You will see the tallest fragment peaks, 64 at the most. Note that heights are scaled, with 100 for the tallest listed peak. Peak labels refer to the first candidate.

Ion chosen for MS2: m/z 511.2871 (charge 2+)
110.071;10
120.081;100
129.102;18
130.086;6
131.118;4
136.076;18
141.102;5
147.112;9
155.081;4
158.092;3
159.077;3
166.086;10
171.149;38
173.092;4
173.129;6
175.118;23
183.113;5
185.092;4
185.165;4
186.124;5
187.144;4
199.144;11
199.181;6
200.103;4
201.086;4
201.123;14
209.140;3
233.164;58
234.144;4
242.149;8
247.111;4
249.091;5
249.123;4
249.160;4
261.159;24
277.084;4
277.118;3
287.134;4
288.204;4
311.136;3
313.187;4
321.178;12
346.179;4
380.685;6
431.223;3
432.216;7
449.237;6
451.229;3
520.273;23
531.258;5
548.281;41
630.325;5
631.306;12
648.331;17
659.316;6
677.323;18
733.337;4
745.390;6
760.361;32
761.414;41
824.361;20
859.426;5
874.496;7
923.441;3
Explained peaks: immonium F (120.081) | y1-H2O+ (129.102) | y1-NH3+ (130.086) | y1+ (147.112) | QA internal (200.103) | a2+ (233.164) | y2+ (234.144) | LQ internal (242.149) | b2+ (261.159) | AQS internal (287.134) | LQA internal (313.187) | y3+ (321.178) | y4-H2O+ (431.223) | y4-NH3+ (432.216) | y4+ (449.237) | y5+ (520.273) | y6-H2O+ (630.325) | y6-NH3+ (631.306) | y6+ (648.331) | y7+ (761.414) | y8+ (874.496)
Ranking:
* FLLQAQSSK [confident, 99%]
Molecular formula: C46H76N12O14
Calculated mass: 1020.5604 Da
Error: -0.7 ppm
Bond coverage: 8 of 8
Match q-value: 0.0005
Source protein: ABC-type transporter, periplasmic component (Rmet_3518, Q1LHI6)
Protein positions: 213-221
Precursor neutral mass: 1020.560 Da
Peptide ends: one end was not made by the enzyme
Order not shown by the fragments: none

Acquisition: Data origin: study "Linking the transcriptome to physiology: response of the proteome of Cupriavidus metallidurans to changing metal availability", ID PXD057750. Organism(s): Cupriavidus metallidurans CH34. Conditions of this sample: medium: Tris-buffered mineral salt medium with sodium gluconate. Protein digestion was performed with trypsin. Peptides were fragmented with HCD and the spectra were recorded on Orbitrap Exploris 480.